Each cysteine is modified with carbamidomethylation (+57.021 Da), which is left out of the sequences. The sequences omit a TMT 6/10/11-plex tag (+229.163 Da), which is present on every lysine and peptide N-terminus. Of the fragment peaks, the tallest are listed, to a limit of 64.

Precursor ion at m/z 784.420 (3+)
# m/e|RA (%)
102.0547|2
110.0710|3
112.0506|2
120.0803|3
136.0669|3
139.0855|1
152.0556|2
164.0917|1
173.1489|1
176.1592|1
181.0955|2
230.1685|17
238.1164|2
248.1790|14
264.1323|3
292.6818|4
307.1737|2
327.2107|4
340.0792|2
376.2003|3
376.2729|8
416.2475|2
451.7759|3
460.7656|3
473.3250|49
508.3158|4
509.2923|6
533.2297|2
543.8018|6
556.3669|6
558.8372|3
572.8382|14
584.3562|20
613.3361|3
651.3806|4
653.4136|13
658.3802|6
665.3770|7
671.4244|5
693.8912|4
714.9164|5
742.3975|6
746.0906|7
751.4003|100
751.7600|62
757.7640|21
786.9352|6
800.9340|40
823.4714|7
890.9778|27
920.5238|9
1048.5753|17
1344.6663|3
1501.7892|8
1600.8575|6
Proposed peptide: WEKLEGQGDVPT[Phospho]PK - very high
PTMs: phosphorylation on T12
Calculated monoisotopic mass: 2350.2542 Da
Matched intensity: 68%
Cleavages seen: 10 of 13
Measured neutral mass: 2350.238 Da
Fragment assignments: {"y1": 376.27, "y2": 473.33, "y4": 751.40, "y4^2": 376.20, "b1": 416.25, "b3^2": 451.78, "b4^2": 508.32, "b5^2": 572.84, "b7^2": 665.38, "b8^2": 693.89, "b9": 1501.79, "b10": 1600.86, "b10^2": 800.93, "y3-H3PO4": 556.37, "y4-H3PO4": 653.41, "y4-H3PO4^2": 327.21, "b9-H2O^2": 742.40, "b12-H3PO4^2": 890.98, "parent-H3PO4^3": 751.76, "imm E": 102.05, "intact tag": 230.17}

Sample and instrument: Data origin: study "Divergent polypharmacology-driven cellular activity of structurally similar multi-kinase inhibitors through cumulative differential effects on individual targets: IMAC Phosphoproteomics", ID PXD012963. Biological source: Homo sapiens. The study compares two structurally related multi-kinase inhibitors, foretinib and cabozantinib, in lung cancer cells to explain their different anticancer activity. This dataset holds IMAC phosphoproteomics of H1155 cells treated with either drug or DMSO in duplicate, with all six samples combined in one TMT 6-plex pool and split into fractions. Recorded for this sample: strain: NCI-H1155; material: cells; health: lung cancer cell line; dose: 1 µM; time: 3 h; extract: IMAC phosphopeptide enrichment; tmt channels: DMSO vehicle, foretinib, cabozantinib (duplicates each). The digestion used trypsin. Instrument used: Q Exactive.